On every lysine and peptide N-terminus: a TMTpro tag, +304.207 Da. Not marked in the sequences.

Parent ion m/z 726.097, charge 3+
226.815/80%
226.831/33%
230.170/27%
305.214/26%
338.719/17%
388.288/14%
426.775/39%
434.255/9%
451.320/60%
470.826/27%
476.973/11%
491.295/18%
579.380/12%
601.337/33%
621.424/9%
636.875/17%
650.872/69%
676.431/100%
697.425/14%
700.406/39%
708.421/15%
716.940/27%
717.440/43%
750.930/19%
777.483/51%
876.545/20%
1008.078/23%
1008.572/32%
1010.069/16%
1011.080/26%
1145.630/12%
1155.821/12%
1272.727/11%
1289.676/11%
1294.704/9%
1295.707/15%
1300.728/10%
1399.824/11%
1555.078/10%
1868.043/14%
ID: KN[+0.9840]EGYVVTPQK
Est. probability: 0.99
Also possible: nothing close
Mods: deamidation on N2
Molecular formula: C80[13C]21H165N17[15N]6O28
Monoisotopic mass: 2175.2721 Da
Backbone bonds with an ion: 8 of 10
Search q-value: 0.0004
Protein: Lon protease (lon, Q6MH16)
Organism: Bdellovibrio bacteriovorus
Measured neutral mass: 2175.269 Da
Peak assignments:
305.214	cleaved tag
338.719	y3²⁺
426.775	b2²⁺
451.320	y1
491.295	b3²⁺
579.380	y2
601.337	b5²⁺
650.872	b6²⁺
676.431	y3
700.406	b7²⁺
750.930	b8²⁺
777.483	y4
876.545	y5
1300.728	b6

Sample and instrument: Digested with trypsin. The measurements were made on Orbitrap Fusion Lumos.